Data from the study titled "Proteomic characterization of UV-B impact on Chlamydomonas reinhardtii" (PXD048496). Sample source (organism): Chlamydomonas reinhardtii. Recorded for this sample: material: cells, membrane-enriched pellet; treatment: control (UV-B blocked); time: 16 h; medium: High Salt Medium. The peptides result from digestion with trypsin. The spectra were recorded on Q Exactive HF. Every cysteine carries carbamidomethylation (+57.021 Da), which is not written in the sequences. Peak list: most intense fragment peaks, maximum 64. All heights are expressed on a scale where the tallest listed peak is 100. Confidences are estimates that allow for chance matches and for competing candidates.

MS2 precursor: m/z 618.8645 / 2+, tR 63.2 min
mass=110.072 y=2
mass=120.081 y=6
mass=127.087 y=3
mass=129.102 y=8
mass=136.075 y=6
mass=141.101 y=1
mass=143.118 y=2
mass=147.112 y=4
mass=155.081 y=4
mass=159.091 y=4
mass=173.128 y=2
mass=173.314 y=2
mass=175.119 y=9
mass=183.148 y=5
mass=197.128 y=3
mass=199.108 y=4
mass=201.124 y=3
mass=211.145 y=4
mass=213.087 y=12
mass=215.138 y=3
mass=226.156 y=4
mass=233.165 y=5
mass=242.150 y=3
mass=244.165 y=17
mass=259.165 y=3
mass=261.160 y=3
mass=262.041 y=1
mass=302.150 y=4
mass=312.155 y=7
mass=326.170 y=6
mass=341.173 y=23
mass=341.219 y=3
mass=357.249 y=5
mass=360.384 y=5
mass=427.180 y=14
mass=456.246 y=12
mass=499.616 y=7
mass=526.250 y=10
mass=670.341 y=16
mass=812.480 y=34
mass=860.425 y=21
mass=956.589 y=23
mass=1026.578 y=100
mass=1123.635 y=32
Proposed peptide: LPDVDVLQLPK - 0.99
Formula: C57H97N13O17
Bonds covered: 7 of 10
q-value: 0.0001
Protein match: Uncharacterized protein (CHLRE_10g439900v5, A0A2K3DAF7)
Location: 283-293
Protein's organism: Chlamydomonas reinhardtii
Measured neutral mass: 1235.714 Da
Order taken from the database: D5-Q8
Ion assignments:
mass=110.072 y=2 assignment=n/a
mass=120.081 y=6 assignment=n/a
mass=127.087 y=3 assignment=n/a
mass=129.102 y=8 assignment=y(1)-H2O
mass=136.075 y=6 assignment=n/a
mass=141.101 y=1 assignment=n/a
mass=143.118 y=2 assignment=n/a
mass=147.112 y=4 assignment=y(1)
mass=155.081 y=4 assignment=n/a
mass=159.091 y=4 assignment=n/a
mass=173.128 y=2 assignment=n/a
mass=173.314 y=2 assignment=n/a
mass=175.119 y=9 assignment=n/a
mass=183.148 y=5 assignment=a(2)
mass=197.128 y=3 assignment=n/a
mass=199.108 y=4 assignment=n/a
mass=201.124 y=3 assignment=n/a
mass=211.145 y=4 assignment=b(2)
mass=213.087 y=12 assignment=internal PD
mass=215.138 y=3 assignment=n/a
mass=226.156 y=4 assignment=y(2)-H2O
mass=233.165 y=5 assignment=n/a
mass=242.150 y=3 assignment=internal LQ
mass=244.165 y=17 assignment=y(2)
mass=259.165 y=3 assignment=n/a
mass=261.160 y=3 assignment=n/a
mass=262.041 y=1 assignment=n/a
mass=302.150 y=4 assignment=n/a
mass=312.155 y=7 assignment=internal PDV
mass=326.170 y=6 assignment=b(3)
mass=341.173 y=23 assignment=n/a
mass=341.219 y=3 assignment=internal VLQ
mass=357.249 y=5 assignment=y(3)
mass=360.384 y=5 assignment=n/a
mass=427.180 y=14 assignment=internal PDVD
mass=456.246 y=12 assignment=internal DVLQ
mass=499.616 y=7 assignment=n/a
mass=526.250 y=10 assignment=internal PDVDV
mass=670.341 y=16 assignment=n/a
mass=812.480 y=34 assignment=y(7)
mass=860.425 y=21 assignment=n/a
mass=956.589 y=23 assignment=n/a
mass=1026.578 y=100 assignment=y(9)
mass=1123.635 y=32 assignment=y(10)